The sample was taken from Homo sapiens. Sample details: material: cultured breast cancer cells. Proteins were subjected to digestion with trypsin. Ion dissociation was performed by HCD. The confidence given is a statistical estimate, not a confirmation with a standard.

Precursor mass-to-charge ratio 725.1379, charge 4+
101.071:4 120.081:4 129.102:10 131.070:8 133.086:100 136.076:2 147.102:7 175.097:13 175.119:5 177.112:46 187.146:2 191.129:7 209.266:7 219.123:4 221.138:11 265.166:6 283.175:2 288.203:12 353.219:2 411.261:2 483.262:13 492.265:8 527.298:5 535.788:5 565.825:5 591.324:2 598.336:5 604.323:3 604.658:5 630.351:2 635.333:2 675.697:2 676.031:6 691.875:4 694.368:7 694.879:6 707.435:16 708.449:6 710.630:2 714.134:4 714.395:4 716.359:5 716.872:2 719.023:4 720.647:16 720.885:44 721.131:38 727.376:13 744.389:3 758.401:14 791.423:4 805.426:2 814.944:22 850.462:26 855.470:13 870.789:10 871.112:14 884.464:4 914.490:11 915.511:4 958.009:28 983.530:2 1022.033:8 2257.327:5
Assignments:
* 175.119 = y1 +R
* 288.203 = y2 +L
* 565.825 = y9++
* 630.351 = y10++ +E
* 694.368 = y11++ +Q
* 758.401 = y12++ +Q
* 814.944 = y13++ +L
* 850.462 = y14++ +A
* 914.490 = y15++ +Q
* 958.009 = y16++ +S
* 1022.033 = y17++ +Q
* 527.298 = b4
* 598.336 = b5 +A
* 727.376 = b6 +E
* 855.470 = b7 +K
* 983.530 = b8 +Q
* 492.265 = b8++
* 535.788 = b9++ +S
* 635.333 = b11++ +QA
* 691.875 = b12++ +L
* 884.464 = b15++ +QQE
* 870.789 = b22+++
* 483.262 = b8-H2O++
* 720.647 = prec-H2O++++
* 720.885 = prec-NH3++++
* 101.071 = Imm-Q
* 721.131 = prec-NH3++++ 13C
Putative peptide: RLQEAEKQSQALQQELAMLREELR
Assignment confidence: near certain
Other contenders: none
Mods: none
Backbone bonds with an ion: 14 of 23
Source protein: Serine/threonine-protein kinase MRCK gamma (CDC42BPG, Q6DT37)
Position in protein: 776-799
Species: Homo sapiens